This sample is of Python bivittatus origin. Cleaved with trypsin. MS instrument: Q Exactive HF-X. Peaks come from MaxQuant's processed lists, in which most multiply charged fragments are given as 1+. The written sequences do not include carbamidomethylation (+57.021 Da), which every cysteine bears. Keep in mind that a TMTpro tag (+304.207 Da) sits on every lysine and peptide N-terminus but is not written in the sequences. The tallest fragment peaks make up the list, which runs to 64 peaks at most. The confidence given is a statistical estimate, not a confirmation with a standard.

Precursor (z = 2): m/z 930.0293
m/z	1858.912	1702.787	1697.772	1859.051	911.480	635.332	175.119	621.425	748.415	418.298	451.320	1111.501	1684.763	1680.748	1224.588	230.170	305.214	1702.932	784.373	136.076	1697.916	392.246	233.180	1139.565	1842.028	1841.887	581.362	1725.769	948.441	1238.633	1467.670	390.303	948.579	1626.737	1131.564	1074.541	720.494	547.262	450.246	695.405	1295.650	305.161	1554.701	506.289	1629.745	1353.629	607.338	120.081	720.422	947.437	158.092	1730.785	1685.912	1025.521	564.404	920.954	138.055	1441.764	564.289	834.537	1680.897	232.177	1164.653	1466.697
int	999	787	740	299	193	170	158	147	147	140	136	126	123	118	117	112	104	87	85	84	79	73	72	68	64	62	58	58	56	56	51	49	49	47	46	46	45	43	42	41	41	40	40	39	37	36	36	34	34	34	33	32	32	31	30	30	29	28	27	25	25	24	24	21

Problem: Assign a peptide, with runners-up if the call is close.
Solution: LYNTDNNVGLK
How sure: confident, 99%

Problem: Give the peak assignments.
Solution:
| m/z | ion |
|---|---|
| 1859.051 | precursor |
| 911.480 | b(5) |
| 621.425 | y(3) |
| 418.298 | b(1) |
| 451.320 | y(1) |
| 305.214 | tag ion |
| 136.076 | Imm-Y |
| 1139.565 | b(7) |
| 581.362 | b(2) |
| 1238.633 | b(8) |
| 390.303 | a(1) |
| 948.579 | y(6) |
| 720.494 | y(4) |
| 695.405 | b(3) |
| 1295.650 | b(9) |
| 1025.521 | b(6) |
| 564.404 | y(2) |
| 1441.764 | y(10) |
| 834.537 | y(5) |
| 1164.653 | y(8) |